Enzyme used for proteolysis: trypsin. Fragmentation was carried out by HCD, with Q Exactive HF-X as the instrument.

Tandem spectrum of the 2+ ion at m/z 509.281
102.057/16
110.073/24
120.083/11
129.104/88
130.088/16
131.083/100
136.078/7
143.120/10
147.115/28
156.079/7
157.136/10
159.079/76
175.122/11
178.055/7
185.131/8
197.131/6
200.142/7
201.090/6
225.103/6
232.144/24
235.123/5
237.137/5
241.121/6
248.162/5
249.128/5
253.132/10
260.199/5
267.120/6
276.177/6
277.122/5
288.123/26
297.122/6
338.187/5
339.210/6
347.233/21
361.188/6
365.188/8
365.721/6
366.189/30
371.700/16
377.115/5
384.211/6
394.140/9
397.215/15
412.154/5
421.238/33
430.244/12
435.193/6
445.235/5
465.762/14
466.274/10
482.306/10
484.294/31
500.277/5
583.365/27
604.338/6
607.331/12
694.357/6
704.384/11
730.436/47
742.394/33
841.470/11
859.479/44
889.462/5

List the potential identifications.
SAEFVHSLK [confident]

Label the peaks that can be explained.
- 102.057: imm E
- 110.073: imm H
- 120.083: imm F
- 129.104: y(1)-H2O
- 130.088: y(1)-NH3
- 131.083: a(2)
- 147.115: y(1)
- 159.079: b(2)
- 201.090: internal AE
- 225.103: internal HS
- 237.137: internal VH
- 249.128: internal EF-CO
- 260.199: y(2)
- 277.122: internal EF
- 288.123: b(3)
- 338.187: internal HSL
- 347.233: y(3)
- 365.721: y(6)^2+
- 384.211: internal FVH
- 421.238: y(7)-H2O^2+
- 430.244: y(7)^2+
- 435.193: b(4)
- 465.762: y(8)^2+
- 484.294: y(4)
- 500.277: prec-H2O^2+
- 583.365: y(5)
- 730.436: y(6)
- 841.470: y(7)-H2O
- 859.479: y(7)

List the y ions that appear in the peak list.
y1, y2, y3, y4, y5, y6, y7 and y8.